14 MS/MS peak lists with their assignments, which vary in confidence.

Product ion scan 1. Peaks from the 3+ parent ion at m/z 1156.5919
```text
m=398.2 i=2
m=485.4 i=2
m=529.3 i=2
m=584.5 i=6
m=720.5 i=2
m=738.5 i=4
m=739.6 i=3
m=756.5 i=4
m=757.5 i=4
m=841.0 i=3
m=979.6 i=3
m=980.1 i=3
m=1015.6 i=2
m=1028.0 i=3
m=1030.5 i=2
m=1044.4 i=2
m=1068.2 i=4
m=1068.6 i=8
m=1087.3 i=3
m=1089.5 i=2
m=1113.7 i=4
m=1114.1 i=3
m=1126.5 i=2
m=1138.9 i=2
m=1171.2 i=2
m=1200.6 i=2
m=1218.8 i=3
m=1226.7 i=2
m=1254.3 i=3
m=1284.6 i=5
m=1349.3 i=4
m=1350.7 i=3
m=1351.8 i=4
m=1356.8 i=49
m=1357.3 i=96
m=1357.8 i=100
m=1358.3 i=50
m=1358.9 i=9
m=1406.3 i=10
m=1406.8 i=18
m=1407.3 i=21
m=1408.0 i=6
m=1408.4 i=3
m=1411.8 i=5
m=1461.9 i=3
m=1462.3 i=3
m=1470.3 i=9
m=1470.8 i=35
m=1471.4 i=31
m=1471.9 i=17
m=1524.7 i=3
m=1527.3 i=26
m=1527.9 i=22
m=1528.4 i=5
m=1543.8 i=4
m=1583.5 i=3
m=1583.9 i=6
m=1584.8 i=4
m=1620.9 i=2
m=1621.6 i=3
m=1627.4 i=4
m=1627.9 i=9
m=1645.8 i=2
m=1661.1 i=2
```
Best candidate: SQSILQVPYLLATQMDSYRDFLQADVPAAAR [0.90]
Precursor neutral mass: 3466.754 Da
Ions assigned: 485.4 -> y5, 584.5 -> y6, 1113.7 -> y20²⁺, 1356.8 -> y24²⁺, 1406.3 -> y25²⁺, 1470.3 -> y26²⁺, 1583.5 -> y28²⁺, 529.3 -> b5, 756.5 -> b7, 1411.8 -> y13-H2O, 738.5 -> b7-H2O

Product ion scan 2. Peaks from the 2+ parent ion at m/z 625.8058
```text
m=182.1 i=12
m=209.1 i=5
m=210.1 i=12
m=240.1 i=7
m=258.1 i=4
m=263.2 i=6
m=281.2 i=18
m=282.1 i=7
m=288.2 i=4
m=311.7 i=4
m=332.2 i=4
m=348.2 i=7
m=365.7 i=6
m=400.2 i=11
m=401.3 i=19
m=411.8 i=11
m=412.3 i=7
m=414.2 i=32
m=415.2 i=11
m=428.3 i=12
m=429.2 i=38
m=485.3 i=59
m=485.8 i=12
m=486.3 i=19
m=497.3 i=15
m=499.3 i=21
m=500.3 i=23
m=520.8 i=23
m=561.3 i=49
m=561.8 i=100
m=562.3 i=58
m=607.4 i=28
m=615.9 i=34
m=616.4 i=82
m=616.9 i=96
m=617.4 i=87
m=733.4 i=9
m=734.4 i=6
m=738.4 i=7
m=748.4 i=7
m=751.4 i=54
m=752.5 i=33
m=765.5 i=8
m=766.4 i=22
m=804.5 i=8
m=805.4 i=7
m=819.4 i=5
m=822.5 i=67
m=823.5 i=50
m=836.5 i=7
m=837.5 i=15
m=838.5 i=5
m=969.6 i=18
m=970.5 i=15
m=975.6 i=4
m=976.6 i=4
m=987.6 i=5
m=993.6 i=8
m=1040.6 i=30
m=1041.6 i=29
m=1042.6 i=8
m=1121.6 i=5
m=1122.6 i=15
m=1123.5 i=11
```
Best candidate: unidentified
Precursor neutral mass: 1249.597 Da

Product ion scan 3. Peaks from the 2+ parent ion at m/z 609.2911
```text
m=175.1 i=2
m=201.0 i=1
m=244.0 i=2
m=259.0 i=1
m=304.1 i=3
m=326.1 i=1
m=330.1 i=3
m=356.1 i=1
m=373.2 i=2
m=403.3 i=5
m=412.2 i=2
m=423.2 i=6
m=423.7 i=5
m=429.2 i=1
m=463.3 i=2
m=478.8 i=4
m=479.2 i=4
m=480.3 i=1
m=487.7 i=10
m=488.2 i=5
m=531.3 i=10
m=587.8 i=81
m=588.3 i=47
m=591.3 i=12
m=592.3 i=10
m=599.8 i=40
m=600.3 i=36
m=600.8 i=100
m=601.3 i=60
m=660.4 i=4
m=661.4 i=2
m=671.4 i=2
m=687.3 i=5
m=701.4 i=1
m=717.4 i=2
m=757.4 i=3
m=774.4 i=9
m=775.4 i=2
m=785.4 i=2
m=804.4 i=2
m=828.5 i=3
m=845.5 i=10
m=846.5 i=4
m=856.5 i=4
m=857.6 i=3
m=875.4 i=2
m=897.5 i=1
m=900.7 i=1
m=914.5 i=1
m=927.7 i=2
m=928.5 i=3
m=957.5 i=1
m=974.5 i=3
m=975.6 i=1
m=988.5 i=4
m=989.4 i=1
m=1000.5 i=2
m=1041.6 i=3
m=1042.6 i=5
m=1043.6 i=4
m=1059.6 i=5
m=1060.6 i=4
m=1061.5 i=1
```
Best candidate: unidentified
Precursor neutral mass: 1216.568 Da

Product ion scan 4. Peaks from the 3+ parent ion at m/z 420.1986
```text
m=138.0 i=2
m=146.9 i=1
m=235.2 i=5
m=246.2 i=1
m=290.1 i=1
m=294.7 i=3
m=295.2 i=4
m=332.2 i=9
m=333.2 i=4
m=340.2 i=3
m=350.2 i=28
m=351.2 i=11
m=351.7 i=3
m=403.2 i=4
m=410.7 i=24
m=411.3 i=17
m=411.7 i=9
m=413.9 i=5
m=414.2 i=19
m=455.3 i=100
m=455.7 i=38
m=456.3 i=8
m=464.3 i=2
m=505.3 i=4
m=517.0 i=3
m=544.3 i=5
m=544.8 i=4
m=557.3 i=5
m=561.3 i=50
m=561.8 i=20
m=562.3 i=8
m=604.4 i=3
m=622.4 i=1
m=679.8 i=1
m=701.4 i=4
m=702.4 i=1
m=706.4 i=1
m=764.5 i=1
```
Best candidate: HPDYREEQGK [0.90]
Precursor neutral mass: 1257.574 Da
Ions assigned: 332.2 -> y3, 455.3 -> y7²⁺, 561.3 -> y9²⁺, 235.2 -> b2, 350.2 -> b3, 414.2 -> precursor-H2O³⁺

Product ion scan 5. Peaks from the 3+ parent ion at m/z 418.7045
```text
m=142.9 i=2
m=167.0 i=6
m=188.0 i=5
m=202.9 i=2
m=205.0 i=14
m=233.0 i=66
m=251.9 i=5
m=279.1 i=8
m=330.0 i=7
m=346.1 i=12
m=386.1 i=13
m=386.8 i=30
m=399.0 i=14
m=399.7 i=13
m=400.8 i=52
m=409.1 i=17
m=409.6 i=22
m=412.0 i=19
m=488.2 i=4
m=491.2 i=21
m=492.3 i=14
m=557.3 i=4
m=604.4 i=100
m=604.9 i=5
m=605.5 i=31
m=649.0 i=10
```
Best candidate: none found
Precursor neutral mass: 1253.092 Da

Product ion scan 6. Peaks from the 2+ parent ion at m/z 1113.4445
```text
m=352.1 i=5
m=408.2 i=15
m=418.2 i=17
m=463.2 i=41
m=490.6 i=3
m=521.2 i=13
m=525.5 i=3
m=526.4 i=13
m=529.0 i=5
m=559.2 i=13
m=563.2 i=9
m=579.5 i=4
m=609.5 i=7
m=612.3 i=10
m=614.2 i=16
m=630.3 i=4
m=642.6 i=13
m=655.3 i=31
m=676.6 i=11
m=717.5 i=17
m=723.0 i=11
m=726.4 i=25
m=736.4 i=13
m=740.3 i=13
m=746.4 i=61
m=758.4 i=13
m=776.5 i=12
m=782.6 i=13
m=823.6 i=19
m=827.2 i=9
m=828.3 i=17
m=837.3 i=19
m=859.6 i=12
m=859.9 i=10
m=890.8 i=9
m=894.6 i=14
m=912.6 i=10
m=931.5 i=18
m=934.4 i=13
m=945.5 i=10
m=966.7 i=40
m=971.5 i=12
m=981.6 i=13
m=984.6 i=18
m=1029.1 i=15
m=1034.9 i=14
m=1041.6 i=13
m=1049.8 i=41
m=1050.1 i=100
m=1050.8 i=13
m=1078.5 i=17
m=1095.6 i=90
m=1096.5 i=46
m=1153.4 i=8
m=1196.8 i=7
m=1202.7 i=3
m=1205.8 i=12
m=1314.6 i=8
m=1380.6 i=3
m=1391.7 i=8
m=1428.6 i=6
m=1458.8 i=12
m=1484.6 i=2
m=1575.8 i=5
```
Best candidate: no peptide assigned
Precursor neutral mass: 2224.874 Da

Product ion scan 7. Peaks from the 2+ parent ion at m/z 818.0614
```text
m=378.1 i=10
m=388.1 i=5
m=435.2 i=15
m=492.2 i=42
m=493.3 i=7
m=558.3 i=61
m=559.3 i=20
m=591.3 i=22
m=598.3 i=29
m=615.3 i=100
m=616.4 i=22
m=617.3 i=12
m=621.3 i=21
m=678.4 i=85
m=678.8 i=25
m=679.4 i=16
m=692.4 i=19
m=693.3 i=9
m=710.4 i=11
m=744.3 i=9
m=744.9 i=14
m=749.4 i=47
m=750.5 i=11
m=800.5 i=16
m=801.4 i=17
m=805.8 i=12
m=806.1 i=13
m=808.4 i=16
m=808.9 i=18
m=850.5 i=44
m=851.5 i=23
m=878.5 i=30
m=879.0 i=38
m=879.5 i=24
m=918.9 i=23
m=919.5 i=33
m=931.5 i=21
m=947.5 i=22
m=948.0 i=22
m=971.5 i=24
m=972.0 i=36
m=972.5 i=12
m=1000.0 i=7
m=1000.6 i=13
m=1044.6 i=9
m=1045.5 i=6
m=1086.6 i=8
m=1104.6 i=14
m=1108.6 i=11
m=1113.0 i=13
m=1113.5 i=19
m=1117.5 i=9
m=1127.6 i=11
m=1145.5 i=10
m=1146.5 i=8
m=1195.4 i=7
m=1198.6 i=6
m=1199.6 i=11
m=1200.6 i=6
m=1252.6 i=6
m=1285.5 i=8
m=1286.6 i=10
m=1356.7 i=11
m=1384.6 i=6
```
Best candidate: not identified
Precursor neutral mass: 1634.108 Da

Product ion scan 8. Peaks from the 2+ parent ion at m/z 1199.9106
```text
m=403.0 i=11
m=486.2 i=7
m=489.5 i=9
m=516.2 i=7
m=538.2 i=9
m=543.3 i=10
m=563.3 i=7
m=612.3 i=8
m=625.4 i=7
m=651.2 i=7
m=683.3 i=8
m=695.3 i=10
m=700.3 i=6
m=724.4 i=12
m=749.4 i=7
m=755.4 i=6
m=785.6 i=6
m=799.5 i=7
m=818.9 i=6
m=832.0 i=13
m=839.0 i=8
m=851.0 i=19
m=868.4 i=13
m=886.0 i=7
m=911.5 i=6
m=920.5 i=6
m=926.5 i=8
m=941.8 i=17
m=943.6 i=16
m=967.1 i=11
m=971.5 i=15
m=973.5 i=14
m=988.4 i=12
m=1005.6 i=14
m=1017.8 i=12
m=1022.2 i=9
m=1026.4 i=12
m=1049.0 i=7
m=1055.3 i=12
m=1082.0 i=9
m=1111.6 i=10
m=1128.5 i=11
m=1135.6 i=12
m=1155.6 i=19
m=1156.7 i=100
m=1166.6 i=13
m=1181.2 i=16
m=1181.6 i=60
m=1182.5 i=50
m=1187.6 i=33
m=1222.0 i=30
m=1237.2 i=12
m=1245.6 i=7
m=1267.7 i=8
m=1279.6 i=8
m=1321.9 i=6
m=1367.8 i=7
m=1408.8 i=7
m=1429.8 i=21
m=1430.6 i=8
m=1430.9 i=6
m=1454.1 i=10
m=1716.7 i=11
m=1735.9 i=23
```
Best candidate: unassigned
Precursor neutral mass: 2397.807 Da

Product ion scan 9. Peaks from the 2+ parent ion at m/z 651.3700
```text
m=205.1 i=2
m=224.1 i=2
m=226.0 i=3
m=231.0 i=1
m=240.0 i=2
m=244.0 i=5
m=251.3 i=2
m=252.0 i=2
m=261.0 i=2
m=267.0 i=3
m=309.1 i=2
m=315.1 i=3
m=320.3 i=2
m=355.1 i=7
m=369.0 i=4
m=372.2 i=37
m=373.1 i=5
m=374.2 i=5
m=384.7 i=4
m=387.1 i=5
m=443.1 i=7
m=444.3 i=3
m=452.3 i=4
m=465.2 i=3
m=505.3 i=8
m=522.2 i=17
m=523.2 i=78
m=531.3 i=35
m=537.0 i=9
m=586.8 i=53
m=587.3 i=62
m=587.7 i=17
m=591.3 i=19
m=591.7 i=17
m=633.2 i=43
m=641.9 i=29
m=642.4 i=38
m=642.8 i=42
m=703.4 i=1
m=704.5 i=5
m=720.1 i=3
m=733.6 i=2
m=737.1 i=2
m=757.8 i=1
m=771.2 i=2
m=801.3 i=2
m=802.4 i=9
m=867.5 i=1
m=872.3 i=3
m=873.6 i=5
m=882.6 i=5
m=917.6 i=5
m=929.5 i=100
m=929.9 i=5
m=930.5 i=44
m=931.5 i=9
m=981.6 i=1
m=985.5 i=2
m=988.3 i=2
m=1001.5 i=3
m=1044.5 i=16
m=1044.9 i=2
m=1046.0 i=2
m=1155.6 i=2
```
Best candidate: not identified
Precursor neutral mass: 1300.725 Da

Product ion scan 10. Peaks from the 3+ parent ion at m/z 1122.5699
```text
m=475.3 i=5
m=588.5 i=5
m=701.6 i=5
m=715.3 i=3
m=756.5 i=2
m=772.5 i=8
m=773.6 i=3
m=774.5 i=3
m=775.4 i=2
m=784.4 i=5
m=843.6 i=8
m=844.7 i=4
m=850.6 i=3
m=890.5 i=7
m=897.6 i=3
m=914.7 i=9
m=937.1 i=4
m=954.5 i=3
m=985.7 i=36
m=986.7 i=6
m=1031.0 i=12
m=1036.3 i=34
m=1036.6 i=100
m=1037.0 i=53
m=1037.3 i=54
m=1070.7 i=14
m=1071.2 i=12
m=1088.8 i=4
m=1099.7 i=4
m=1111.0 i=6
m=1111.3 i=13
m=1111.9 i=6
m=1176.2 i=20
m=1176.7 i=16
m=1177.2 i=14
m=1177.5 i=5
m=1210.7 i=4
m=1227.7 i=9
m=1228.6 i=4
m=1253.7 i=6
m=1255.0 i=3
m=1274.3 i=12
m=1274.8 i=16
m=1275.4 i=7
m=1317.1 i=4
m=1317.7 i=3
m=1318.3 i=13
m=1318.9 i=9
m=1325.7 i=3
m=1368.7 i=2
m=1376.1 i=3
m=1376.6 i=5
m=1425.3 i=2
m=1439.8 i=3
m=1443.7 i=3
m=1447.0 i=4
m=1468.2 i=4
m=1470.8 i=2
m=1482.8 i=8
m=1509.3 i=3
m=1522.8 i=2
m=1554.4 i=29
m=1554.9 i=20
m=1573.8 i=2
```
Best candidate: QMPC(cam)GGTSPVPDQALQRVDETIAAAAILATQR [0.90]
Precursor neutral mass: 3364.688 Da
Ions assigned: 475.3 -> y4, 588.5 -> y5, 701.6 -> y6, 772.5 -> y7, 843.6 -> y8, 914.7 -> y9, 985.7 -> y10, 1176.2 -> y22²⁺, 1274.3 -> y24²⁺, 1425.3 -> y28²⁺, 1036.6 -> y30³⁺, 1227.7 -> b12, 897.6 -> y9-NH3, 715.3 -> b7-NH3, 773.6 -> y7 isotope, 844.7 -> y8 isotope, 986.7 -> y10 isotope, 1228.6 -> b12 isotope

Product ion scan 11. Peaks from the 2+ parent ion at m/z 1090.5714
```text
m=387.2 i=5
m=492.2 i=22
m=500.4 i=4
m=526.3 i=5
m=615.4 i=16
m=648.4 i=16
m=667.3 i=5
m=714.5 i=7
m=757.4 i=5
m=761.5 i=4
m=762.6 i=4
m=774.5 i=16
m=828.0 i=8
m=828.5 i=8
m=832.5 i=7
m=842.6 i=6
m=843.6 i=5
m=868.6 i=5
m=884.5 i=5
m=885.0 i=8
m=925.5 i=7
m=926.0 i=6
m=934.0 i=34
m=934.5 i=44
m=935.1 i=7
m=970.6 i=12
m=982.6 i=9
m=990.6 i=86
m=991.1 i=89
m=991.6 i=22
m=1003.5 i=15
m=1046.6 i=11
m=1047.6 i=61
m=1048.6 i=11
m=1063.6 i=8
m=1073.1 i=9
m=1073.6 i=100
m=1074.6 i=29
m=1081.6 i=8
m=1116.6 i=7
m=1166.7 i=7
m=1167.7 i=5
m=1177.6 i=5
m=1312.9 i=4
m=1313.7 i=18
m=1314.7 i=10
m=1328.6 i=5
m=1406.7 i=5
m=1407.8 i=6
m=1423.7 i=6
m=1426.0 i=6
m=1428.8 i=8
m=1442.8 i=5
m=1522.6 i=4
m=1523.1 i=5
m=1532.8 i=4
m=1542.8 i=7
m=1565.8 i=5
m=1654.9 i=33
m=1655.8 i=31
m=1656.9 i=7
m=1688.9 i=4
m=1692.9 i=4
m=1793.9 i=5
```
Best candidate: SLPDLPEDTELQQVDIVIR [0.95]
Precursor neutral mass: 2179.128 Da
Ions assigned: 387.2 -> y3, 500.4 -> y4, 615.4 -> y5, 714.5 -> y6, 842.6 -> y7, 970.6 -> y8, 1313.7 -> y11, 1428.8 -> y12, 1654.9 -> y14, 828.0 -> y14²⁺, 884.5 -> y15²⁺, 990.6 -> y17²⁺, 526.3 -> b5, 1565.8 -> b14, 1793.9 -> b16, 648.4 -> y11-H2O²⁺, 1081.6 -> precursor-H2O²⁺, 1314.7 -> y11 isotope, 1655.8 -> y14 isotope

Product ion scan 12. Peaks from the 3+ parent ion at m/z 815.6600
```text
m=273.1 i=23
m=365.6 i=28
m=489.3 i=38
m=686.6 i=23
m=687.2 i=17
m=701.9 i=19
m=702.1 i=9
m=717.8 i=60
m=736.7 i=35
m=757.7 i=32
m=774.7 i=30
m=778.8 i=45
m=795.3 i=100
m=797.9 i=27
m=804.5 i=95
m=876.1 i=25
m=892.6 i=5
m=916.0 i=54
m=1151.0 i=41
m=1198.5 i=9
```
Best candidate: unknown
Precursor neutral mass: 2443.958 Da

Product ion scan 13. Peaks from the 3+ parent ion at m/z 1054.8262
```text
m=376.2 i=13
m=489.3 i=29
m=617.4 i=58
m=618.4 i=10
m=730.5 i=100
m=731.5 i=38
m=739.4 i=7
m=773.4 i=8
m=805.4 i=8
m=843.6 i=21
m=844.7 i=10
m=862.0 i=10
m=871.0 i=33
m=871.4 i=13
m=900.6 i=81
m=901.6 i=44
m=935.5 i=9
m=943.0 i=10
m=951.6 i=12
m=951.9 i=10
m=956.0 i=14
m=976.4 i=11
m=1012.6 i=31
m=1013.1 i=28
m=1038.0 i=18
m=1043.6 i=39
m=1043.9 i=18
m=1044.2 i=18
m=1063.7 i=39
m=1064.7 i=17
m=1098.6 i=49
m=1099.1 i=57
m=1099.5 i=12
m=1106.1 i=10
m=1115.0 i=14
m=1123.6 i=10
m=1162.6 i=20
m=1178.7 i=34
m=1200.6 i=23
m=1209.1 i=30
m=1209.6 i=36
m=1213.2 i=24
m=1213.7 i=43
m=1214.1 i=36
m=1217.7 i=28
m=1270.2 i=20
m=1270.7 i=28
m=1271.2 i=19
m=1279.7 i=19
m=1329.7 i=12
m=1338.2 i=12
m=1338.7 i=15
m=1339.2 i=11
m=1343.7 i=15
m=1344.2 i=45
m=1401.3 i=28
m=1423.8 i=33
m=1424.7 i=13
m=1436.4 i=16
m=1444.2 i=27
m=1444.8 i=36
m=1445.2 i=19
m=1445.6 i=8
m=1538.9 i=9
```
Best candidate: unassigned
Precursor neutral mass: 3161.457 Da

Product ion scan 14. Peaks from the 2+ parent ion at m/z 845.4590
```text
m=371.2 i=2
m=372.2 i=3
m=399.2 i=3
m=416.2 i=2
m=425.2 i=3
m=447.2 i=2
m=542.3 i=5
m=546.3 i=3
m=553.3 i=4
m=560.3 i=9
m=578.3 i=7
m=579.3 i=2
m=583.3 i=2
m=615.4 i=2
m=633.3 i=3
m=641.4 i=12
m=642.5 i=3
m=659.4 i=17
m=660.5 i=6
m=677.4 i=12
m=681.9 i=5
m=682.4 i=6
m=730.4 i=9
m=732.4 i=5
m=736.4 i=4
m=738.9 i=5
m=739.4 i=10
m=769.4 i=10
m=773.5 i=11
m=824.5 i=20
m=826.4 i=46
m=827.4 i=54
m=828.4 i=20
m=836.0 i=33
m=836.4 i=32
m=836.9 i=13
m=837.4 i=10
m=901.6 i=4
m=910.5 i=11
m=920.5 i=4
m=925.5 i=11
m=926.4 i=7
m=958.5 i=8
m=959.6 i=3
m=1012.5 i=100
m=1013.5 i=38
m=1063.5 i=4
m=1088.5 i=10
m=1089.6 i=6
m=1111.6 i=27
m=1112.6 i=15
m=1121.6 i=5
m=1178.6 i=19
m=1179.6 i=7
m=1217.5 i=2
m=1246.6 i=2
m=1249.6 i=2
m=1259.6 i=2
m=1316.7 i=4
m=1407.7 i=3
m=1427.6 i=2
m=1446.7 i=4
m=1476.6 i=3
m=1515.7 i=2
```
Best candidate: unassigned
Precursor neutral mass: 1688.903 Da

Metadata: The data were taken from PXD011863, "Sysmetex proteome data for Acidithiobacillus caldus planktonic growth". Organism of origin: Acidithiobacillus caldus. Cells pelleted, proteins acetone-precipitated, urea/thiourea dissolved, reduced, alkylated, digested with LysC and trypsin, STAGE-tip cleanup; nanoUPLC HSS T3 C18, 180 min gradient, LTQ Orbitrap Elite positive mode, CID ion-trap MS/MS. Peptides were generated by digestion with trypsin. The instrument used was LTQ Orbitrap Elite. MS2 resolution: low (0.5 m/z tolerance).